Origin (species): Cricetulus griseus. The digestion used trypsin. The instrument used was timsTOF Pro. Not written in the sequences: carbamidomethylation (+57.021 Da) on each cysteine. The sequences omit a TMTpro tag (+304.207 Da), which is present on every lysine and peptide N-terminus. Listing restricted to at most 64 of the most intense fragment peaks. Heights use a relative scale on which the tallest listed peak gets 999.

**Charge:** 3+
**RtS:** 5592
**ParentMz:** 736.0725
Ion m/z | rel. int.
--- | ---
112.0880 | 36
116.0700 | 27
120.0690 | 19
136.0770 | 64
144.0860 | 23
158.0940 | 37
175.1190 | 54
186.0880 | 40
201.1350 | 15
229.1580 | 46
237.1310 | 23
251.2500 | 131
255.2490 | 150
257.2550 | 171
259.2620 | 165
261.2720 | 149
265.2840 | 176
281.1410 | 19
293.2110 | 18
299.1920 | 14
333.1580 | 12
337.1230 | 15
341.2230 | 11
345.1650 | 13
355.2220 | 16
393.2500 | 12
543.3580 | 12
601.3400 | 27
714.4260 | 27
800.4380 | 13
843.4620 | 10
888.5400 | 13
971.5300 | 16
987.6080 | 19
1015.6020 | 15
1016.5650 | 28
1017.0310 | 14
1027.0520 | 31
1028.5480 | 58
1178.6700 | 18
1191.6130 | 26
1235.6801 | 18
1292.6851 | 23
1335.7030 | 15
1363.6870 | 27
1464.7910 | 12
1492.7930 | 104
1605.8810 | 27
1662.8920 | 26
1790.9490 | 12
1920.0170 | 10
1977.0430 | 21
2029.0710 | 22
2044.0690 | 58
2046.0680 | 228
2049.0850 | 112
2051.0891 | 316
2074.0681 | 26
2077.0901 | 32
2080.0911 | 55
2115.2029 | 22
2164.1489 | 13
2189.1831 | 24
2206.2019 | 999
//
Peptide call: VRPCVVYGGAEIGQQIR - confident
Modifications: only the fixed ones; Chemical formula: C90[13C]7H161N27[15N]2O27S; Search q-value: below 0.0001; Neutral mass: 2205.196 Da; Order not fixed by the main ion series: V1-V6, G9-A10, Q15-I16
Fragment ions:
175.1190  y1
601.3400  y5
714.4260  y6
843.4620  y7
971.5300  y9
1028.5480  y10
1191.6130  y11
1015.6020  b6
1178.6700  b7
1235.6801  b8
1492.7930  b11
1605.8810  b12
1662.8920  b13
1790.9490  b14
1016.5650  b16^2
158.0940  y1-NH3
543.3580  b2-NH3
800.4380  b4-NH3
987.6080  a6
1464.7910  a11
2206.2019  p
112.0880  imm R-NH3
136.0770  imm Y